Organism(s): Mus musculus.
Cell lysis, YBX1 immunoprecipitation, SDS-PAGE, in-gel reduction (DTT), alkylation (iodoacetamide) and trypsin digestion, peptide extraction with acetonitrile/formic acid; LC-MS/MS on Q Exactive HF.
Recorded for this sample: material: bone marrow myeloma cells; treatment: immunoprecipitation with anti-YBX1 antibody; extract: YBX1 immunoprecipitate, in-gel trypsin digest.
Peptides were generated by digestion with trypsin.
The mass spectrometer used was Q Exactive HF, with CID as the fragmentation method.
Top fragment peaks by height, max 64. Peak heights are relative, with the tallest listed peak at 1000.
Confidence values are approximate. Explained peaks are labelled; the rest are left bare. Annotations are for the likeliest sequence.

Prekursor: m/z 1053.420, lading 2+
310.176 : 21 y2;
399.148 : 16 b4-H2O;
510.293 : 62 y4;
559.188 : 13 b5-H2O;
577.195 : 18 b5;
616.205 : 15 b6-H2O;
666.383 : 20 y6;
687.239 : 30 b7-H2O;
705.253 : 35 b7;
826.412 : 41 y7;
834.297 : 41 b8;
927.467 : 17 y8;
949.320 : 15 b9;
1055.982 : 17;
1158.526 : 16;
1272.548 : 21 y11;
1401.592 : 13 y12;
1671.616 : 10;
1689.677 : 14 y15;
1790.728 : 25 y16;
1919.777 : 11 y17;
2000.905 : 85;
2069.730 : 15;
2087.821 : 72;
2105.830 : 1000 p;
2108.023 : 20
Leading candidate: EGETC[+57.0215]GAEDN[+0.9840]DTC[+57.0215]GVSLYK [95%]
Elemental formula: C83H128N22O38S2
Bonds covered: 12 of 18
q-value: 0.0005
Organism: Mus musculus
Precursor neutral mass: 2104.825 Da
Residues whose order the peaks leave open: E1-G2, G6-A7, N10-D11, G14-V15, S16-L17, Y18-K19